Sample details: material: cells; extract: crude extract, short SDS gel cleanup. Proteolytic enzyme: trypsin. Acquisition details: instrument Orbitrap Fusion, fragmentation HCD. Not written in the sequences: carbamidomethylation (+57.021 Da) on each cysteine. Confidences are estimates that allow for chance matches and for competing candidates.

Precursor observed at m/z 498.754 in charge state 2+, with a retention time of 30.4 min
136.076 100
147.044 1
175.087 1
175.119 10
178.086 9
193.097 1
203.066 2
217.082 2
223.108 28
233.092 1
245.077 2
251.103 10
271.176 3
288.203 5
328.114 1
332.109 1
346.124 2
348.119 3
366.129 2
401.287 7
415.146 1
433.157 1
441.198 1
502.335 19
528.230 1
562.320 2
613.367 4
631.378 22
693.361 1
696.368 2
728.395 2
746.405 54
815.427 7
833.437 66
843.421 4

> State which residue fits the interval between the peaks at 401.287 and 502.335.
The residue mass of threonine (T) is 101.048, which matches the gap of 101.048.

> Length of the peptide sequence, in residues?
It contains 8 residues.

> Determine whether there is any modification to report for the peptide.
No, none to report.

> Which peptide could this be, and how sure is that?
YSDETIIR, probability 99%

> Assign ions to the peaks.
175.119: y1
288.203: y2
401.287: y3
502.335: y4
631.378: y5
746.405: y6
833.437: y7
251.103: b2
366.129: b3
271.176: y2-NH3
613.367: y5-H2O
728.395: y6-H2O
815.427: y7-H2O
233.092: b2-H2O
348.119: b3-H2O
223.108: a2
203.066: SD internal
217.082: DE-CO internal
245.077: DE internal
328.114: DET-H2O internal
332.109: SDE internal
346.124: DET internal
433.157: SDET internal
136.076: Y immonium

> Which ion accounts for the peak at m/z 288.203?
mz=288.203; ion=y2; description=the last 2 residues (IR), charge 1+

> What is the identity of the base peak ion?
m/z 136.076, ion Y immonium, the immonium ion of tyrosine.